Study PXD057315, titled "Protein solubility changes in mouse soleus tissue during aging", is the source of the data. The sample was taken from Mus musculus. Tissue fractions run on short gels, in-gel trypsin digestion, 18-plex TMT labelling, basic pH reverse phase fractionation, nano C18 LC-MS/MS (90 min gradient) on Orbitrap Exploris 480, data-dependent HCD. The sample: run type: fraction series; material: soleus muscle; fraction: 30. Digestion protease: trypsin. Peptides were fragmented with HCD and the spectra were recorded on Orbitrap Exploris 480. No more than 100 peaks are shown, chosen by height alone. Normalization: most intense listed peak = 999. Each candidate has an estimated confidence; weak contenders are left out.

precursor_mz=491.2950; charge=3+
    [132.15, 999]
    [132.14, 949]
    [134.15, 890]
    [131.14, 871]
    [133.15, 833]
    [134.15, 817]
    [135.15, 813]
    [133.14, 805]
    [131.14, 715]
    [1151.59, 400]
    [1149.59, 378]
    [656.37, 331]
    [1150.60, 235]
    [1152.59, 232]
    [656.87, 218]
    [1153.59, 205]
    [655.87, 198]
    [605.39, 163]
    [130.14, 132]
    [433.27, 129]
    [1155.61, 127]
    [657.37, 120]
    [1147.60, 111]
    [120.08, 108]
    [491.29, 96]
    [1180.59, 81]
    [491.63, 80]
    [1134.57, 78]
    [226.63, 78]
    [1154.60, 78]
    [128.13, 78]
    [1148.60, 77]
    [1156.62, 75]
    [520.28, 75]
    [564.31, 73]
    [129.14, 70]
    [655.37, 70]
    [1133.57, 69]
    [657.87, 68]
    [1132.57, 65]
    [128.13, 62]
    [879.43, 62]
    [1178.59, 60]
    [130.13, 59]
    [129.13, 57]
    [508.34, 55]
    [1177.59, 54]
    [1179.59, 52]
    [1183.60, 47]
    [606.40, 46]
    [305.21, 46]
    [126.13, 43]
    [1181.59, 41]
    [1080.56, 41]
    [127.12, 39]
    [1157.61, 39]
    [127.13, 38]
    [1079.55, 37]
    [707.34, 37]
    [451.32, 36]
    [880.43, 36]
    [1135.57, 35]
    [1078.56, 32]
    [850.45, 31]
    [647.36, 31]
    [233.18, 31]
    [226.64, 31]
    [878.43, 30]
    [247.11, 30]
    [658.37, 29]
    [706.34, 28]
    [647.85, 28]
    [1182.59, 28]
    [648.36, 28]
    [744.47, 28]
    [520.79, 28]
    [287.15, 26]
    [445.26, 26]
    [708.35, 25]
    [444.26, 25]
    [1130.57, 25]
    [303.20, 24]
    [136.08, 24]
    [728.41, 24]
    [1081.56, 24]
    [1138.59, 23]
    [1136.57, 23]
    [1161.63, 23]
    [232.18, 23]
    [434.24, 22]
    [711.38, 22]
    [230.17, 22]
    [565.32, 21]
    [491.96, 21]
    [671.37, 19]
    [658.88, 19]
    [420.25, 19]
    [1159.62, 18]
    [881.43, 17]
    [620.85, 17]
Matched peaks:
mz,ion
132.15,reporter
132.14,reporter
134.15,reporter
131.14,reporter
133.15,reporter
134.15,reporter
135.15,reporter
133.14,reporter
131.14,reporter
605.39,y3
130.14,reporter
433.27,b1
120.08,imm F
491.29,precursor(3+)
491.63,precursor(3+)+i
128.13,reporter
564.31,b2
129.14,reporter
128.13,reporter
130.13,reporter
129.13,reporter
508.34,y2
606.40,y3+i
305.21,intact tag
126.13,reporter
127.12,reporter
127.13,reporter
451.32,y1
850.45,b4-NH3
744.47,y4-NH3
303.20,y3(2+)
434.24,b4(2+)
711.38,b3
565.32,b2+i
491.96,precursor(3+)+2i
Proposed sequence: [+304.2071]-QMFRPGK[+304.2071] [almost certain, 99%]
Modified residues: a TMTpro tag on the N-terminus and a TMTpro tag on K7 | Elemental formula: C54[13C]14H112N14[15N]4O15S | Monoisotopic mass: 1470.8626 Da | Explained intensity: 66% | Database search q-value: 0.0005 | Protein's organism: Mus musculus | Precursor neutral mass: 1470.863 Da | Order not fixed by the main ion series: none